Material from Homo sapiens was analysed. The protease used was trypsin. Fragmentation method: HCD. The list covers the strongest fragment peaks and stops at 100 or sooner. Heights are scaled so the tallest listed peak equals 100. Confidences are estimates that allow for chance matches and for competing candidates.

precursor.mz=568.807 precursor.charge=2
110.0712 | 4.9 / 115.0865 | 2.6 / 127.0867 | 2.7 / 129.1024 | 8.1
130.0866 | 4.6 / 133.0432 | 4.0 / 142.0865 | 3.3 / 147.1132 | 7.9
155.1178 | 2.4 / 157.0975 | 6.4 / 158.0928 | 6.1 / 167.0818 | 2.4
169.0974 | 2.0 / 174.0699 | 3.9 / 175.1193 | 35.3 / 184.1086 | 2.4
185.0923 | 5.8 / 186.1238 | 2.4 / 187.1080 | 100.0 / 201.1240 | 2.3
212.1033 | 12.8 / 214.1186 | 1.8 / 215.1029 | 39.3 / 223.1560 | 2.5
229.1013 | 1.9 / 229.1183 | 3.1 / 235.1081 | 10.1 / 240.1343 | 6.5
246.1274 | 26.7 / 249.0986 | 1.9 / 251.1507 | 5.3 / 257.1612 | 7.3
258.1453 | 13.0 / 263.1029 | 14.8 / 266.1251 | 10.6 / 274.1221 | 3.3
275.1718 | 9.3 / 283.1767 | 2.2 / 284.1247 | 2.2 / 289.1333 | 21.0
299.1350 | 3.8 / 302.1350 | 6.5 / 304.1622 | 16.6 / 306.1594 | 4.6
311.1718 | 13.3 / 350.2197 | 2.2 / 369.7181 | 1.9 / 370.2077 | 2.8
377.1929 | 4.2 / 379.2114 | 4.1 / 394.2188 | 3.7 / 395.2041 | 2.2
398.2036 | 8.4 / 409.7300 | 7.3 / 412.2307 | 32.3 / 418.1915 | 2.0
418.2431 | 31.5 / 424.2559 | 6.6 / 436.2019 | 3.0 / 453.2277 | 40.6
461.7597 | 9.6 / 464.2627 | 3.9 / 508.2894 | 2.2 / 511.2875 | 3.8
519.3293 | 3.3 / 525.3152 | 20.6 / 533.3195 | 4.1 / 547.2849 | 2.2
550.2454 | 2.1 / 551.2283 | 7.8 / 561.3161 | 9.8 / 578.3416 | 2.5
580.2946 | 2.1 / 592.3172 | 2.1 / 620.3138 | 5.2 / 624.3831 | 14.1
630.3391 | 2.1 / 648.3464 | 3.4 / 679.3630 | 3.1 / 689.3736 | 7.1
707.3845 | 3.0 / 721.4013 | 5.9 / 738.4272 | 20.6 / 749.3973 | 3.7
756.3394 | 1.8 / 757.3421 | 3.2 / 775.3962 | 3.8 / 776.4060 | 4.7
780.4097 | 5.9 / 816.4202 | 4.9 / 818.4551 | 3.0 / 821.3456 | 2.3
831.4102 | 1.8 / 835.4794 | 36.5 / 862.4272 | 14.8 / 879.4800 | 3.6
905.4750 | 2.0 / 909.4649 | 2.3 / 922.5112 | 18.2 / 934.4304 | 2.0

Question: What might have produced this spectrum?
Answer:
- DVSPNVIHQK, 99%

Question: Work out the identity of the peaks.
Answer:
147.1132	y1
275.1718	y2
412.2307	y3
525.3152	y4
624.3831	y5
738.4272	y6
369.7181	y6^2
835.4794	y7
418.2431	y7^2
922.5112	y8
461.7597	y8^2
215.1029	b2
302.1350	b3
129.1024	y1-H2O
130.0866	y1-NH3
257.1612	y2-H2O
258.1453	y2-NH3
394.2188	y3-H2O
395.2041	y3-NH3
508.2894	y4-NH3
721.4013	y6-NH3
818.4551	y7-NH3
409.7300	y7-NH3^2
284.1247	b3-H2O
187.1080	a2
157.0975	int(SP-CO)
167.0818	int(SP-H2O)
184.1086	int(PN-CO)
185.0923	int(SP)
186.1238	int(NV-CO)
212.1033	int(PN)
214.1186	int(NV)
223.1560	int(IH-CO)
251.1507	int(IH)
266.1251	int(HQ)
299.1350	int(SPN)
311.1718	int(PNV)
350.2197	int(VIH)
379.2114	int(IHQ)
398.2036	int(VSPN)
424.2559	int(PNVI)
464.2627	int(NVIH)
561.3161	int(PNVIH)
689.3736	int(PNVIHQ)
110.0712	imm. H